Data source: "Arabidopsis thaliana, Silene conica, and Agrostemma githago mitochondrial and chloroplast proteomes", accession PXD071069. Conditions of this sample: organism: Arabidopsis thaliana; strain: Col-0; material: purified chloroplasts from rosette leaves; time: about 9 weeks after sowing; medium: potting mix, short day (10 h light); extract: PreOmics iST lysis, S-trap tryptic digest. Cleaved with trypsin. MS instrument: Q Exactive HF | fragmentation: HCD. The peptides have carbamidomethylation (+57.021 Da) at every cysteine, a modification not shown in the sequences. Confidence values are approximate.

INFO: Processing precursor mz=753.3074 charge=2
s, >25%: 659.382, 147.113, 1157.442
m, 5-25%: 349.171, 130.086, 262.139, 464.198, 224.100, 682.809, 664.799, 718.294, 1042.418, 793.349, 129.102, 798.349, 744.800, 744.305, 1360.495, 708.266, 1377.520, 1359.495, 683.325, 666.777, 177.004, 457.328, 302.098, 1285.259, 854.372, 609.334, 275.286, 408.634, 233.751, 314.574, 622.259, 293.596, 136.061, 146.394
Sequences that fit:
* APWRGDDEDDSDK - 99%
Mods: none
Formula: C61H88N18O27
Calculated monoisotopic mass: 1504.6066 Da
Error: -4.2 ppm
Stretches of unproven order: A1-D6, E8-D9
Fragment assignments: {"y(1)": 147.113, "y(2)": 262.139, "y(3)": 349.171, "y(4)": 464.198, "y(6)": 708.266, "b(6)": 683.325, "b(7)": 798.349, "b(9)": 1042.418, "b(10)": 1157.442, "b(12)": 1359.495, "y(1)-H2O": 129.102, "y(1)-NH3": 130.086, "precursor-H2O 2+": 744.305, "precursor-NH3 2+": 744.800, "b(12) iso1": 1360.495}